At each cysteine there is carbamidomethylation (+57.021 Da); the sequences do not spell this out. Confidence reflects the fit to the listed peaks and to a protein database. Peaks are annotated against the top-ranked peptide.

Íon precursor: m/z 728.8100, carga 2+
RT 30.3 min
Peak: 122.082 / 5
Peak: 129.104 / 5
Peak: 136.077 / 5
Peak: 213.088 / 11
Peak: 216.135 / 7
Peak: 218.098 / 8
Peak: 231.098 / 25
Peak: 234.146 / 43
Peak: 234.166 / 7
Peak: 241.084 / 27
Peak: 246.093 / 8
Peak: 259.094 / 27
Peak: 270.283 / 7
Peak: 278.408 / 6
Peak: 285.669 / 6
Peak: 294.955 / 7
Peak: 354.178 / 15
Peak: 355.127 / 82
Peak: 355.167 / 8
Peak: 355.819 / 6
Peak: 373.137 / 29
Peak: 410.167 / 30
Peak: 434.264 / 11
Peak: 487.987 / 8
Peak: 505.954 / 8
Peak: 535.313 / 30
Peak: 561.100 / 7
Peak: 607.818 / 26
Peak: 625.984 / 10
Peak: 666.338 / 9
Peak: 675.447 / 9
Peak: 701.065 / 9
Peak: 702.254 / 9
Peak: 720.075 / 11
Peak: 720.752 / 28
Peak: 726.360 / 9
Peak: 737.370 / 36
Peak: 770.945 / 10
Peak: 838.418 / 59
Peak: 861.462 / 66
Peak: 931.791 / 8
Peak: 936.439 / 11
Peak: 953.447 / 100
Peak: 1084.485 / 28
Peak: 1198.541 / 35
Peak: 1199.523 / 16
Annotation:
| m/z | ion |
|---|---|
| 234.146 | y2 +SK |
| 434.264 | y4 +SI |
| 535.313 | y5 +T |
| 737.370 | y7 +SN(deam) |
| 838.418 | y8 +T |
| 953.447 | y9 +D |
| 1084.485 | y10 +M |
| 1198.541 | y11 +N |
| 259.094 | b2 +EE |
| 373.137 | b3 +N |
| 129.104 | y1-H2O |
| 216.135 | y2-H2O |
| 241.084 | b2-H2O |
| 355.127 | b3-H2O |
| 702.254 | b6-H2O |
| 231.098 | a2 |
| 218.098 | internal NM-CO |
| 246.093 | internal NM |
Peptide candidates: {"EENMDTSN(deam)TSISK": "90%"}
Chemical formula: C56H93N15O28S | Monoisotopic mass: 1455.6035 Da | Precursor error: +1.3 ppm | Share of listed intensity explained: 61% | Bond coverage: 8 of 12 | Protein match: La-related protein 7 (LARP7, Q4G0J3) | Organism: Homo sapiens | Precursor neutral mass: 1455.605 Da | Order not shown by the fragments: S7-N8, S10-I11, S12-K13

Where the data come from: Species of origin: Homo sapiens. Proteolysis: trypsin. Fragmentation used: HCD.